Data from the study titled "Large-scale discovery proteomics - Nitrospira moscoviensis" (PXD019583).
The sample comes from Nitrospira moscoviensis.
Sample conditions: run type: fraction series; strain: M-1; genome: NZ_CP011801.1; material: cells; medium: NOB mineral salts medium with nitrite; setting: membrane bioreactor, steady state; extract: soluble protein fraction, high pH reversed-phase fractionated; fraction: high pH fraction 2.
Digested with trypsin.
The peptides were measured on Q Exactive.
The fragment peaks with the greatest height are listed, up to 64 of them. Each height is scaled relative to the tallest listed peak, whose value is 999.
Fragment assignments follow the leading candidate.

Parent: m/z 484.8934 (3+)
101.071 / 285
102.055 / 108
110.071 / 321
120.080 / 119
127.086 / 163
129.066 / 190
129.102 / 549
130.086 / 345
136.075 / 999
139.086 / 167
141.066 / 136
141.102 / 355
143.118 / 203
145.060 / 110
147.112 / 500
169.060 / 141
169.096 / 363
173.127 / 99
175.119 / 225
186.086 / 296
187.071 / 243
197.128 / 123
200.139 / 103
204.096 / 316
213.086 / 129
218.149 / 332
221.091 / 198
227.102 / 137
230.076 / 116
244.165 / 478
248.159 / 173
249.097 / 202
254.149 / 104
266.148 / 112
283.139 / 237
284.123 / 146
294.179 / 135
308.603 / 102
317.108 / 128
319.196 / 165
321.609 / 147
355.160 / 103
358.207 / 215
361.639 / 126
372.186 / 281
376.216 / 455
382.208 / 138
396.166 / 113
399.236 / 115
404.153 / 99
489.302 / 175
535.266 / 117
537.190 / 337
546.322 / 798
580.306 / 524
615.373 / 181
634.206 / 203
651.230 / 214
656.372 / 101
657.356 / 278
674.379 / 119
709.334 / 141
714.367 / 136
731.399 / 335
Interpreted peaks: 147.112: y(1); 218.149: y(2); 319.196: y(3); 376.216: y(4); 489.302: y(5); 546.322: y(6); 674.379: y(7); 731.399: y(8); 221.091: b(2); 537.190: b(5); 651.230: b(6); 129.102: y(1)-18; 130.086: y(1)-17; 200.139: y(2)-18; 358.207: y(4)-18; 656.372: y(7)-18; 657.356: y(7)-17; 714.367: y(8)-17; 404.153: b(4)-18; 634.206: b(6)-17; 129.066: int. AG; 145.060: int. GS; 186.086: int. NA; 230.076: int. ND; 317.108: int. SND; 101.071: imm(Q); 136.075: imm(Y)
Best candidate: YGSNDNAGQGLGTAK
Confidence in the match: confident
Competing matches: none close
Modifications: none; Chemical formula: C59H93N19O24; Theoretical neutral mass: 1451.6641 Da; Share of listed intensity explained: 53%; Bonds covered: 11 of 14; Protein: Alginate export domain-containing protein (NITMOv2_4425, A0A0K2GIM6); Location: 323-337; Taxon: Nitrospira moscoviensis; Neutral mass: 1451.658 Da; Order not shown by the fragments: Y1-G2, S3-D5